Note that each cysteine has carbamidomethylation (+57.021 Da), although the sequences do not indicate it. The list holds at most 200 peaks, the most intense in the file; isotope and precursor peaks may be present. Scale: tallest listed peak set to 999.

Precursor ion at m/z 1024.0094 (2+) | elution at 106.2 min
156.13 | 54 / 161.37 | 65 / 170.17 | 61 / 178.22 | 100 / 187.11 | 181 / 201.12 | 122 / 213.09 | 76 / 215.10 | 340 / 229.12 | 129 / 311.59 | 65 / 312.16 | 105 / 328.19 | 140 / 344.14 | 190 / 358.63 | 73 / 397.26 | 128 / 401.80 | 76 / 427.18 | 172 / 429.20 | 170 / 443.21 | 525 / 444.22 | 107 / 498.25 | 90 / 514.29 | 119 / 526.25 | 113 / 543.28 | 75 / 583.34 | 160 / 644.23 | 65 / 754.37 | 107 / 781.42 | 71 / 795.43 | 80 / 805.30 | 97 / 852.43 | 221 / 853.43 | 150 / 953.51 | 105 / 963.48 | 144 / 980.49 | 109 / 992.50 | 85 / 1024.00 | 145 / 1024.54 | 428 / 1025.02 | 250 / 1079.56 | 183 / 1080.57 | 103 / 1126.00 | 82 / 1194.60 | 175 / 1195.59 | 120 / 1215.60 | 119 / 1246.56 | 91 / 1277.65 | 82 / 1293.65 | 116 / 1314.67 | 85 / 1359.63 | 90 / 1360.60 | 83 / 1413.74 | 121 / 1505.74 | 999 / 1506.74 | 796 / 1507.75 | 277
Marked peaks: a2 187.11, DI-CO internal 201.12, PD internal 213.09, b2 215.10, DI internal 229.12, DVP internal 312.16, b3 328.19, DID internal 344.14, y3 397.26, DVPD internal 427.18, DVDV internal 429.20, b4 443.21, b4 iso1 444.22, PDVDV internal 526.25, y4 583.34, b7 754.37, y6 795.43, y7 852.43, y7 iso1 853.43, y8-NH3 963.48, y8 980.49, y9 1079.56, y9 iso1 1080.57, y10 1194.60, y11 1293.65, y13 1505.74, y13 iso1 1506.74, y13 iso2 1507.75
ID: VDIDVPDVDVQGPDWHLK
Posterior probability: 99%
PTMs: none
Mass error: -0.8 ppm
Share of listed intensity explained: 68%
Protein's organism: Homo sapiens

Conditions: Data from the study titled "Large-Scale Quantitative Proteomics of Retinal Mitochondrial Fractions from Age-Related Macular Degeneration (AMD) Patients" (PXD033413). Sample organism: Homo sapiens. Experimental condition: material: retinal pigment epithelium, organelle-enriched fraction; clinical group: no AMD (Minnesota Grading System stage 1). The proteins underwent trypsin digestion. Note that the instrument was Orbitrap Fusion Lumos.